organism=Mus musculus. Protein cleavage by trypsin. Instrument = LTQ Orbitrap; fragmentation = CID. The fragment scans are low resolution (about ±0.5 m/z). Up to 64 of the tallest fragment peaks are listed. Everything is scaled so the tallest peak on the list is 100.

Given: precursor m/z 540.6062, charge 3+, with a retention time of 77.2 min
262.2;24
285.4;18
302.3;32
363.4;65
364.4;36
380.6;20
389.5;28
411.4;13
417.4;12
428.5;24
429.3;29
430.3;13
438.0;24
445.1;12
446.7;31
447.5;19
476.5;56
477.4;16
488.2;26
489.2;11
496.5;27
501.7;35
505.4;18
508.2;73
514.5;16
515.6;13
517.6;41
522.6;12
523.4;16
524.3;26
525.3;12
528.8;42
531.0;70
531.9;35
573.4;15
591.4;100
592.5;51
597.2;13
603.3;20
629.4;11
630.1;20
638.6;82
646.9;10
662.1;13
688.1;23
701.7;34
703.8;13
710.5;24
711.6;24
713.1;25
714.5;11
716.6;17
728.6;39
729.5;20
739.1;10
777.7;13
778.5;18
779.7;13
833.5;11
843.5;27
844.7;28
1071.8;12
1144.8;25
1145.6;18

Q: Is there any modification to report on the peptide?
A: Negative.

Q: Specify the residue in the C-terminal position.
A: It is arginine (R).

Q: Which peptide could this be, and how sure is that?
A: LSVEIWDWDLTSR (0.99)

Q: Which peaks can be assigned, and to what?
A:
y2: 262.2
y3: 363.4
y6²⁺: 389.5
b4-H2O: 411.4
b4: 429.3
y7²⁺: 446.7
y4: 476.5
y4+i: 477.4
a5: 514.5
y5: 591.4
y5+i: 592.5
b10²⁺: 629.4
y11²⁺ or b6-H2O: 710.5
b12-H2O²⁺: 714.5
b6: 728.6
b6+i: 729.5
y6: 777.7
b7: 843.5
b9: 1144.8